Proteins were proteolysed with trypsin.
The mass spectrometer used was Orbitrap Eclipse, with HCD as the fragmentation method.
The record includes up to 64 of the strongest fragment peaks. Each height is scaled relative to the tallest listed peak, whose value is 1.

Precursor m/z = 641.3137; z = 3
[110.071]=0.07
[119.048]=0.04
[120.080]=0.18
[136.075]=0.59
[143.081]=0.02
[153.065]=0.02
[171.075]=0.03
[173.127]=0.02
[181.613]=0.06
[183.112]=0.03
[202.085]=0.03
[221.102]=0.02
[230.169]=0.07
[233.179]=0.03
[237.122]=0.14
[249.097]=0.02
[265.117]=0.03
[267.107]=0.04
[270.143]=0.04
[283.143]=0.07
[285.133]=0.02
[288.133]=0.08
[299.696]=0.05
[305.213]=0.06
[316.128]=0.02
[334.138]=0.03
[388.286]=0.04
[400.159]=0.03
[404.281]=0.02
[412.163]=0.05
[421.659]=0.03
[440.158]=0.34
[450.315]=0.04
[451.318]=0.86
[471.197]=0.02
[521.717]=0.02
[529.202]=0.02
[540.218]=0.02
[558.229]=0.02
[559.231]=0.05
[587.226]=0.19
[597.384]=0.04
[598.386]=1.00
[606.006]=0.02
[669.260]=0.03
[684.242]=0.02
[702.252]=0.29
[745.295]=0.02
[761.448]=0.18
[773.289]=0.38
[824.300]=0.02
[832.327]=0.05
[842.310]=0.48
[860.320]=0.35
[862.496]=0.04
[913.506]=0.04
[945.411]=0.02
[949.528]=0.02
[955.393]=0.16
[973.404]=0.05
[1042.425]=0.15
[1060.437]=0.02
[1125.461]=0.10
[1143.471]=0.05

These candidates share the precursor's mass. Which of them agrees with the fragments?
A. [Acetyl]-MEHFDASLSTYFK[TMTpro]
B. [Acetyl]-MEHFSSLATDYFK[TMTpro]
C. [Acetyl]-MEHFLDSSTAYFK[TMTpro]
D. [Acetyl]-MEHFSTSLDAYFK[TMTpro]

Choice A, [Acetyl]-MEHFDASLSTYFK[TMTpro]. b and y ions matched: 13 for A, 7 for B, 6 for C and 6 for D.

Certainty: confident, 99%
Peak labels: immonium H (110.071), immonium F (120.080), immonium Y (136.075), TY-CO internal (237.122), EH-H2O internal (249.097), TY internal (265.117), EH internal (267.107), HF internal (285.133), y2²⁺ (299.696), intact tag (305.213), FDA internal (334.138), HFD internal (400.159), a3 (412.163), b7-H2O²⁺ (421.659), b3 (440.158), y1 (451.318), HFDA internal (471.197), b9-H2O²⁺ (521.717), EHFD internal (529.202), a4 (559.231), b4 (587.226), y2 (598.386), b5-H2O (684.242), b5 (702.252), a6 (745.295), y3 (761.448), b6 (773.289), a7 (832.327), b7-H2O (842.310), b7 (860.320), y4 (862.496), a8 (945.411), y5 (949.528), b8-H2O (955.393), b8 (973.404), b9-H2O (1042.425), b9 (1060.437), b10-H2O (1143.471)